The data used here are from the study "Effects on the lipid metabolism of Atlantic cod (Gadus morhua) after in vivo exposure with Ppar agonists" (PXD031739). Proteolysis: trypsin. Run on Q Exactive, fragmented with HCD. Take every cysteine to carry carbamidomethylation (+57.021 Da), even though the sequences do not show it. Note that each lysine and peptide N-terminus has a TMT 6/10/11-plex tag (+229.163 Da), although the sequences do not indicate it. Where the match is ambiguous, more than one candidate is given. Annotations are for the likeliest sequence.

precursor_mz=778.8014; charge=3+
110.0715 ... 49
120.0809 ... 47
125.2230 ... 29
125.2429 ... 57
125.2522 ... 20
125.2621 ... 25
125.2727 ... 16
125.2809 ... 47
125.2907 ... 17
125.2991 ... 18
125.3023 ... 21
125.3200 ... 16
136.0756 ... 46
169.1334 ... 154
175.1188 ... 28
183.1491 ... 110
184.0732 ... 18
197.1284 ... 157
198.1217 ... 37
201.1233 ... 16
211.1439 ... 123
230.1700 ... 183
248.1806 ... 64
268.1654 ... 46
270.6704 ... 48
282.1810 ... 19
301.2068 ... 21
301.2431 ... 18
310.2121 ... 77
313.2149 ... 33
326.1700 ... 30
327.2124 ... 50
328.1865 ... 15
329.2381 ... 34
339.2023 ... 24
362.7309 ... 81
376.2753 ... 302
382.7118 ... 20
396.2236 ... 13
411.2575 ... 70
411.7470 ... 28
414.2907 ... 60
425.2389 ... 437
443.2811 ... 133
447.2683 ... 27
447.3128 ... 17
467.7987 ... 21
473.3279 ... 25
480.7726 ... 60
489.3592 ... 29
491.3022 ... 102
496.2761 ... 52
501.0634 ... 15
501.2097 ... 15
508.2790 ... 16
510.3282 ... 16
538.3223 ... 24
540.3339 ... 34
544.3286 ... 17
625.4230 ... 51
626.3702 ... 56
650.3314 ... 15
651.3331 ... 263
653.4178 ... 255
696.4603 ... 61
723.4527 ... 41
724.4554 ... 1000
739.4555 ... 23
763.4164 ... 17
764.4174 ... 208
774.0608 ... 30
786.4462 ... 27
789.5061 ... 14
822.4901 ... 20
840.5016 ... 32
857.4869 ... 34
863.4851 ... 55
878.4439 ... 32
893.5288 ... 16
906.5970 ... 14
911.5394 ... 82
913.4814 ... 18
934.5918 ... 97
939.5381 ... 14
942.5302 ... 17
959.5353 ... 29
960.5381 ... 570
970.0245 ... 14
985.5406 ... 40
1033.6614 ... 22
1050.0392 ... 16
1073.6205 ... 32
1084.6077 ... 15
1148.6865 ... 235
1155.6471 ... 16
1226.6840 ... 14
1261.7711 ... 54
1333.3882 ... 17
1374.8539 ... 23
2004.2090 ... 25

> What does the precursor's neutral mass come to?
2333.382 Da, calculated as (m/z − 1.00728) × 3.

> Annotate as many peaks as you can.
376.2753 [y1 +K] | 491.3022 [y2 +D] | 651.3331 [y3 +C] | 326.1700 [y3^2] | 764.4174 [y4 +I] | 382.7118 [y4^2] | 863.4851 [y5 +V] | 960.5381 [y6 +P] | 480.7726 [y6^2] | 1073.6205 [y7 +L] | 329.2381 [b1 +V] | 443.2811 [b2 +N] | 540.3339 [b3 +P] | 653.4178 [b4 +L] | 724.4554 [b5 +A] | 934.5918 [b7 +PL] | 1033.6614 [b8 +V] | 1148.6865 [b9 +D] | 1261.7711 [b10 +L] | 1374.8539 [b11 +L] | 942.5302 [y6-18] | 301.2431 [a1] | 625.4230 [a4] | 696.4603 [a5] | 906.5970 [a7] | 169.1334 [PV-28 internal] | 183.1491 [PL-28 internal] | 197.1284 [PV internal] | 211.1439 [PL internal] | 282.1810 [PLA internal] | 310.2121 [PLV internal] | 328.1865 [LVD internal] | 396.2236 [NPLA internal] | 425.2389 [PLVD internal] | 538.3223 [PLVDL internal] | 230.1700 [whole tag]

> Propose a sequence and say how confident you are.
VNPLAPLVDLLPVICDK [very strong, 99%]